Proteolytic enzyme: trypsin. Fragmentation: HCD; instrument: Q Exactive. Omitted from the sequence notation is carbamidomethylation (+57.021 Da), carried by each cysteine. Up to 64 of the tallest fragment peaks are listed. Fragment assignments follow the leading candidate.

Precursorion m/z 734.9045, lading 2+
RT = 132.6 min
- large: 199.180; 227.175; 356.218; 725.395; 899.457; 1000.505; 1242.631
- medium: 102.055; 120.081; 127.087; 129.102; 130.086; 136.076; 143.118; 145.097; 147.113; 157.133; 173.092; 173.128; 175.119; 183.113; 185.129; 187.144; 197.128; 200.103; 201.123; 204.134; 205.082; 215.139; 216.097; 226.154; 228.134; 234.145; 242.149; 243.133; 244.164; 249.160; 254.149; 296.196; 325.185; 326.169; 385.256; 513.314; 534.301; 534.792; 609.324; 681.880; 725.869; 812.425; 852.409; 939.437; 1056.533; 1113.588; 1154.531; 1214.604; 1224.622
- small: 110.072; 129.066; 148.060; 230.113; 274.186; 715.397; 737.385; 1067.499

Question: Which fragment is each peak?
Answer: y(1) +R = 175.119; y(3) +PL = 385.256; y(4) +Q = 513.314; y(6) +PD = 725.395; y(7) +S = 812.425; y(8) +S = 899.457; y(9) +T = 1000.505; y(10) +I = 1113.588; y(11) +E = 1242.631; b(2) +II = 227.175; b(3) +E = 356.218; y(11)-18 = 1224.622; a(2) = 199.180; internal IT-28 = 187.144; internal IT-18 = 197.128; internal IT = 215.139; internal IE = 243.133; immonium E = 102.055

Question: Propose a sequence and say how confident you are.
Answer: IIEITSSPDQPLR 99%